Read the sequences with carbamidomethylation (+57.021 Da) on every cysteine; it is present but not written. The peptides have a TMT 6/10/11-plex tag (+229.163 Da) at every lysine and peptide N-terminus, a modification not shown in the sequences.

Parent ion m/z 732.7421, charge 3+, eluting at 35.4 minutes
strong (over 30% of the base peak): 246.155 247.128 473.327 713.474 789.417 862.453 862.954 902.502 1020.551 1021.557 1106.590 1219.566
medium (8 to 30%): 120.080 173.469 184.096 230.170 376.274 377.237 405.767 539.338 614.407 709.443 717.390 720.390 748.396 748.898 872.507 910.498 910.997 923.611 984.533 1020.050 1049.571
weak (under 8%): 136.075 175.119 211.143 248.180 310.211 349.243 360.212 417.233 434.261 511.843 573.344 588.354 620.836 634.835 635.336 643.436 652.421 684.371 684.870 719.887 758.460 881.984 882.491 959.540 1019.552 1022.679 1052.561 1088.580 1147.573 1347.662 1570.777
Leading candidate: unassigned
Precursor neutral mass: 2195.204 Da

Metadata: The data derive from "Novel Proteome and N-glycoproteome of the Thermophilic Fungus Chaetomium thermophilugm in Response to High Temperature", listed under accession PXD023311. The origin of the sample is Thermochaetoides thermophila. Sample details: strain: CGMCC 3.17990; material: mycelium; medium: CCM medium; time: 3 days growth; temperature: 30, 50 and 55 °C mixed in one TMT set; fraction: 10. The protein sample was treated with trypsin for digestion. Fragmentation by HCD; spectra measured on Q Exactive Plus.